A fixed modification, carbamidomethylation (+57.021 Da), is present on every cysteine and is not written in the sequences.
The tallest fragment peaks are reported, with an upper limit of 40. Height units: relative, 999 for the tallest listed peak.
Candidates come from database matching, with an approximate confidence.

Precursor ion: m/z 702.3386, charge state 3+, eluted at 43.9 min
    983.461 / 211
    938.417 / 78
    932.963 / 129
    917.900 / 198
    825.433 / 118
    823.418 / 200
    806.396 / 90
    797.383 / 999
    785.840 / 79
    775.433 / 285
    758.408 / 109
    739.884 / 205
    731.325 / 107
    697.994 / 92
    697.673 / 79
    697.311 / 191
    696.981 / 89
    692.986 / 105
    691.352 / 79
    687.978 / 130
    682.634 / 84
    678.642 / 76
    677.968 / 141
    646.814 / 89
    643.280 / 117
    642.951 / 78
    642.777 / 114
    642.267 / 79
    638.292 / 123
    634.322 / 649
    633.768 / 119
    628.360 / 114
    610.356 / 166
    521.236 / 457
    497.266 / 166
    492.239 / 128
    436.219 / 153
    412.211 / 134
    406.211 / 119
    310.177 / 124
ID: IVNTSLFMTDWYIDQMK 0.90
Modifications: none; Calculated monoisotopic mass: 2104.0009 Da; Mass error: -3.3 ppm; Bond coverage: 7 of 16; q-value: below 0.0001; Neutral mass: 2103.994 Da; Residues whose order the peaks leave open: I1-L6, M8-D10, Q15-K17
Peaks accounted for: 797.383 -> y6, 634.322 -> y5, 521.236 -> y4, 775.433 -> b7, 983.461 -> y7, 497.266 -> b5-H2O, 610.356 -> b6-H2O, 492.239 -> y7 2+, 310.177 -> b3-NH3, 406.211 -> y3, 628.360 -> b6, 758.408 -> b7-NH3, 938.417 -> y15-NH3 2+

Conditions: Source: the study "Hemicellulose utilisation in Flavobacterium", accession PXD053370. Sample from Flavobacterium sp. F52. Digestion: trypsin. The experiment used Orbitrap Fusion as its mass spectrometer.